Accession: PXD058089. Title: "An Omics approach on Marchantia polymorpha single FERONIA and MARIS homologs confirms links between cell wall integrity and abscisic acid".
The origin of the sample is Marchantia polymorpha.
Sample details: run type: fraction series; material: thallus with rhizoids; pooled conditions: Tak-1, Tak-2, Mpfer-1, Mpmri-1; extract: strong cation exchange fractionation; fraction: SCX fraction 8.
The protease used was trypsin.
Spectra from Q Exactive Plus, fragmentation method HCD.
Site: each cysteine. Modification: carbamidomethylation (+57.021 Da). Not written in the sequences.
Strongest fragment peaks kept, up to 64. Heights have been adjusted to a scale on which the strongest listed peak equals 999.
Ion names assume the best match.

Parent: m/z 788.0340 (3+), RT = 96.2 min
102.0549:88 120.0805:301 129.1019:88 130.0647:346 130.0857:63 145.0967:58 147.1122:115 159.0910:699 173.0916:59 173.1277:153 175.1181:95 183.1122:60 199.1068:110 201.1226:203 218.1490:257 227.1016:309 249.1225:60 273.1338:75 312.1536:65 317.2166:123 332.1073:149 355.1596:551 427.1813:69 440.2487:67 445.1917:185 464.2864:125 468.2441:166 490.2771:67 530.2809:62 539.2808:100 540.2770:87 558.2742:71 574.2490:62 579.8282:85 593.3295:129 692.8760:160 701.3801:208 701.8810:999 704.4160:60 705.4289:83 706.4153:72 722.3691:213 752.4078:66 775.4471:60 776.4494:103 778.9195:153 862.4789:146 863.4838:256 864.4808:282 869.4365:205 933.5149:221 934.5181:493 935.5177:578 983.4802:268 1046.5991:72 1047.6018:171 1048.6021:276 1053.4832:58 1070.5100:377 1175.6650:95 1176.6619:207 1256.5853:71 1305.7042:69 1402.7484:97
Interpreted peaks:
m/z 147.11: y1
m/z 218.15: y2
m/z 317.22: y3
m/z 464.29: y4
m/z 593.33: y5
m/z 722.37: y6
m/z 869.44: y7
m/z 983.48: y8
m/z 1070.51: y9
m/z 1256.59: y10
m/z 201.12: b2
m/z 445.19: b4
m/z 558.27: b5
m/z 129.10: y1-H2O
m/z 130.09: y1-NH3
m/z 1053.48: y9-NH3
m/z 183.11: b2-H2O
m/z 312.15: b3-H2O
m/z 427.18: b4-H2O
m/z 173.13: a2
m/z 530.28: a5
m/z 332.11: SED internal
m/z 102.05: imm(E)
m/z 120.08: imm(F)
m/z 159.09: imm(W)
Ranked matches:
1) LSEDLFTGENWSNFEEFVAK (0.99)
Chemical formula: C108H152N24O36 | Calculated monoisotopic mass: 2361.0801 Da | Matched intensity: 37% | Organism: Marchantia polymorpha | Measured neutral mass: 2361.080 Da | Residues whose order the peaks leave open: L1-S2, E3-D4, F6-N10
Likely co-fragmented peptide: ATPEQIASATLAMLR, charge 2, m/z 786.92; its peaks: b2 173.09, y1 175.12, y4 490.28, y7 775.45, y8 862.48, y9 933.51, y10 1046.60